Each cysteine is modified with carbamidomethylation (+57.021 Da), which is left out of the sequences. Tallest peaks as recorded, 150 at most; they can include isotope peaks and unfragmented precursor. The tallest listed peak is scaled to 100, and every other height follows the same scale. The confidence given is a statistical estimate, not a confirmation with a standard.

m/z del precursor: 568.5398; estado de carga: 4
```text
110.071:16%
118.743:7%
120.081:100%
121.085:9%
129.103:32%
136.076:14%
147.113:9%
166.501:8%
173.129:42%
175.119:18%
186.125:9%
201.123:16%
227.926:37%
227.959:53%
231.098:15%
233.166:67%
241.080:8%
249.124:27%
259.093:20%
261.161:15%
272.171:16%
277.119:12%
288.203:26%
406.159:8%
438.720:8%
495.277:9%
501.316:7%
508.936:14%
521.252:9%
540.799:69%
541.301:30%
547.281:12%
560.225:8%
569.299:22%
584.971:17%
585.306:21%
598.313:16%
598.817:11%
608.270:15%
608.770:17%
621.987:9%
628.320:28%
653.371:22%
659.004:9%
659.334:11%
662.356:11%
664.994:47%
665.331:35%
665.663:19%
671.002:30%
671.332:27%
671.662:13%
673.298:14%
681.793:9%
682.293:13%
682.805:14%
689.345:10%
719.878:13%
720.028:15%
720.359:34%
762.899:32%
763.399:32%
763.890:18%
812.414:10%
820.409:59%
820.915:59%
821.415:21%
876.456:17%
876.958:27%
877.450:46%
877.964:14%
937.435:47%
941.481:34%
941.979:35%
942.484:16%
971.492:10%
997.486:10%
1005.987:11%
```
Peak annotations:
  175.119 y1
  288.203 y2
  653.371 y5
  540.799 y9²⁺
  598.313 y10²⁺
  662.356 y11²⁺
  762.899 y13²⁺
  508.936 y13³⁺
  820.409 y14²⁺
  547.281 y14³⁺
  876.958 y15²⁺
  584.971 y15³⁺
  941.481 y16²⁺
  1005.987 y17²⁺
  671.002 y17³⁺
  720.028 y18³⁺
  261.161 b2
  997.486 y17-NH3²⁺
  233.166 a2
  231.098 int EE-CO
  241.080 int EE-H2O
  249.124 int FE-CO
  259.093 int EE
  277.119 int FE
  406.159 int FEE
  110.071 immonium H
  120.081 immonium F
  121.085 immonium F 13C
  541.301 y9²⁺ 13C
  585.306 y15³⁺ 13C
  598.817 y10²⁺ 13C
  671.332 y17³⁺ 13C
  671.662 y17³⁺ 13C2
  720.359 y18³⁺ 13C
  763.399 y13²⁺ 13C
  820.915 y14²⁺ 13C
  821.415 y14²⁺ 13C2
  941.979 y16²⁺ 13C
  942.484 y16²⁺ 13C2
Peptide call: LFEELDSNKDGRVDVHELR (very high)
PTMs: none
Precursor error: +0.4 ppm
Intensity explained: 58%
Bond coverage: 12 of 18
Source protein: Mitochondrial adenyl nucleotide antiporter SLC25A23 (Slc25a23, Q6GQS1)
Measured neutral mass: 2270.130 Da

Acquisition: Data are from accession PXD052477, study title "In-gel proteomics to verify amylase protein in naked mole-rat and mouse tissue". Organisms in this study: Mus musculus and Heterocephalus glaber. Sample conditions: extract: in-gel tryptic digest. Proteins were cut into peptides with trypsin. Setup: Orbitrap Exploris 480, HCD.